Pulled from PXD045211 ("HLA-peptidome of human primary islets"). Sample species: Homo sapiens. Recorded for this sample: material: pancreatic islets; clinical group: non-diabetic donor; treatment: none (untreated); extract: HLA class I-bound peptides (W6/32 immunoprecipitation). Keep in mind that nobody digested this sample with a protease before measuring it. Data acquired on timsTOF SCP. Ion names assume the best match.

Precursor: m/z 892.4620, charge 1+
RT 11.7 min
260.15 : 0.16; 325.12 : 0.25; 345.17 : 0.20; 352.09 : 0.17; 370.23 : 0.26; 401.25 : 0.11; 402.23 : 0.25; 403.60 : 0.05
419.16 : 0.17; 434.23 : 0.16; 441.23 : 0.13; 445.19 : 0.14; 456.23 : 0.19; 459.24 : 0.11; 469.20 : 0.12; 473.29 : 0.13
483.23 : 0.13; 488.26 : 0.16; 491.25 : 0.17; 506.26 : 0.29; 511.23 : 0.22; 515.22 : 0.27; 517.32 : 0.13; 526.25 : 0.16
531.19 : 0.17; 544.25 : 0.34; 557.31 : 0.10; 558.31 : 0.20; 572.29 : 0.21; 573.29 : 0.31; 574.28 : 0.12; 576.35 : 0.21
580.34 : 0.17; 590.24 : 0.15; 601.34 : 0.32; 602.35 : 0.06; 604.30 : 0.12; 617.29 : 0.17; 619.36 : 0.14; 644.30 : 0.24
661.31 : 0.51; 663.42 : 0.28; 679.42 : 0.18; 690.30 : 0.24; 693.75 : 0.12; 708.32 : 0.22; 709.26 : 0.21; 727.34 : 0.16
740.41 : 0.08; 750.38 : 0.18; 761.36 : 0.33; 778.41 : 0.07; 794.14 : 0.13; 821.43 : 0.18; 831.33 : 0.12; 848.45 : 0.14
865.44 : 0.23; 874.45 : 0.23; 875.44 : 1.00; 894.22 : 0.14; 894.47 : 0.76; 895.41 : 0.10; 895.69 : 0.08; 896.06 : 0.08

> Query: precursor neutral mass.
Neutral mass = 1 × (m/z − 1.00728) = 891.455 Da.

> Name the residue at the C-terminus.
The residue is leucine or isoleucine (L/I).

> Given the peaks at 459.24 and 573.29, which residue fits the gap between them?
The interval measures 114.05 and matches asparagine (N), residue mass 114.04.

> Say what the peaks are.
434.23 [y4+] | 491.25 [y5+ +G] | 619.36 [y6+ +K] | 750.38 [y7+ +M] | 821.43 [y8+ +A] | 402.23 [b4+] | 459.24 [b5+ +G] | 573.29 [b6+ +N] | 761.36 [b8+ +ST] | 601.34 [y6-H2O+] | 441.23 [b5-H2O+] | 874.45 [precursor-H2O+] | 875.44 [precursor-NH3+] | 602.35 [y6-H2O+ 13C]

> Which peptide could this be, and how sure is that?
AAMKGNSTL (0.99)

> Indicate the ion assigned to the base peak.
The ion at m/z 875.44 is precursor-NH3+, corresponding to the whole peptide after loss of ammonia.

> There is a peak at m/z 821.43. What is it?
m/z 821.43: y8+, the last 8 residues (AMKGNSTL), charge 1+.

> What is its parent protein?
Leucine-rich repeat-containing protein 41 (LRRC41, Q15345), residues 696 to 704.